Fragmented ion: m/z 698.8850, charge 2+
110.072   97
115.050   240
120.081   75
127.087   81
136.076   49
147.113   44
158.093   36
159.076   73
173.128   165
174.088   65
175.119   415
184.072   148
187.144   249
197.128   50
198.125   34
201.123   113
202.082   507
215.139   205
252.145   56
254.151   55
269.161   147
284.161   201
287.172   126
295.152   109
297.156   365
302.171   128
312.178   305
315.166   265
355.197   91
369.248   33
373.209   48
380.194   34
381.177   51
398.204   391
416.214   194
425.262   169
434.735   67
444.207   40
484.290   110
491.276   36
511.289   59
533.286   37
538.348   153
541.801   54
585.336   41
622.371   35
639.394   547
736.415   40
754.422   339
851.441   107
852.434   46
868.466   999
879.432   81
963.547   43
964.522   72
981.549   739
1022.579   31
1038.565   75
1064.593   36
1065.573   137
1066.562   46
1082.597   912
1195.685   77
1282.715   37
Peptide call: (+43.01)-ASLTLNDTLLHR
Probability: 99%
Mods: carbamylation on the N-terminus; Chemical formula: C59H101N19O20; Theoretical neutral mass: 1395.7470 Da; Precursor mass error: +6.0 ppm; Cleavages seen: 11 of 11; Measured neutral mass: 1395.755 Da
Peak identities: 110.072 (Imm-H), 115.050 (b1), 158.093 (y1-17), 173.128 (internal-SL-28), 174.088 (a2), 175.119 (y1), 184.072 (b2-18), 187.144 (internal-LT-28), 197.128 (internal-LT-18), 201.123 (internal-SL), 202.082 (b2), 215.139 (internal-LT), 284.161 (internal-SLT-18), 287.172 (a3), 295.152 (y2-17), 297.156 (b3-18), 302.171 (internal-SLT), 312.178 (y2), 315.166 (b3), 398.204 (b4-18), 416.214 (b4), 425.262 (y3), 434.735 (y7^2), 444.207 (internal-TLND), 491.276 (y8^2), 511.289 (b5-18), 533.286 (y9-17^2), 538.348 (y4), 541.801 (y9^2), 622.371 (y5-17), 639.394 (y5), 736.415 (y6-18), 754.422 (y6), 851.441 (y7-17), 868.466 (y7), 963.547 (y8-18), 964.522 (y8-17), 981.549 (y8), 1064.593 (y9-18), 1065.573 (y9-17), 1082.597 (y9), 1195.685 (y10), 1282.715 (y11)

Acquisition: Sample origin: Homo sapiens. Recorded for this sample: clinical group: histologically normal; time: adult; material: lung; extract: basic reversed-phase peptide fractionation; method: basic reversed-phase fractionation, LTQ Orbitrap Velos; fraction: 19. Fragmented by HCD.